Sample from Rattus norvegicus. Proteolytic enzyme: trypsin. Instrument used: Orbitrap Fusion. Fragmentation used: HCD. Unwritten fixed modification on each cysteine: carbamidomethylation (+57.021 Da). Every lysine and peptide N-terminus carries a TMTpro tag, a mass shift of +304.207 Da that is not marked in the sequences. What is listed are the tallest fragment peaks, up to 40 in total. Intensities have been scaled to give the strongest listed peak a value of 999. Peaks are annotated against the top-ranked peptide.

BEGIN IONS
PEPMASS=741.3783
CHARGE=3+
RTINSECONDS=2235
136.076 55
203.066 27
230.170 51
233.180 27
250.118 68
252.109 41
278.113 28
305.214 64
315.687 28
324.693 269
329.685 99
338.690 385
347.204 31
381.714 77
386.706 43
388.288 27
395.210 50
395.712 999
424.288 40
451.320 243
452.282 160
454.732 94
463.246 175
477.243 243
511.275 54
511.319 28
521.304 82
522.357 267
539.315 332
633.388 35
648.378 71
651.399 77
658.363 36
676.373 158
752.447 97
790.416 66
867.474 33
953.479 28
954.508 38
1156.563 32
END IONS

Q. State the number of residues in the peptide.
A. Number of residues: 14.

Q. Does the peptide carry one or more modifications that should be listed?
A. No, nothing to report.

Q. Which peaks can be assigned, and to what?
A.
- 136.076: Imm-Y
- 203.066: internal-SD
- 250.118: internal-NY-CO
- 252.109: internal-HN
- 278.113: internal-NY
- 305.214: tag ion
- 329.685: b(3)-H2O^2+
- 338.690: b(3)^2+
- 386.706: b(4)-H2O^2+
- 395.712: b(4)^2+
- 424.288: a(1)
- 451.320: y(1)
- 452.282: b(1)
- 477.243: b(5)^2+
- 511.319: a(2)
- 521.304: b(2)-H2O
- 522.357: y(2)
- 539.315: b(2)
- 633.388: y(3)-H2O
- 648.378: a(3)
- 651.399: y(3)
- 658.363: b(3)-H2O
- 676.373: b(3)
- 752.447: y(4)
- 790.416: b(4)
- 867.474: y(5)
- 953.479: b(5)
- 954.508: y(6)
- 1156.563: y(8)

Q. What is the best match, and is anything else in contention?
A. FSHNYLSDSDTEAK [almost certain]

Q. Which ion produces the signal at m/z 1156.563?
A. The signal at m/z 1156.563 corresponds to y(8), namely the last 8 residues (SDSDTEAK), charge 1+.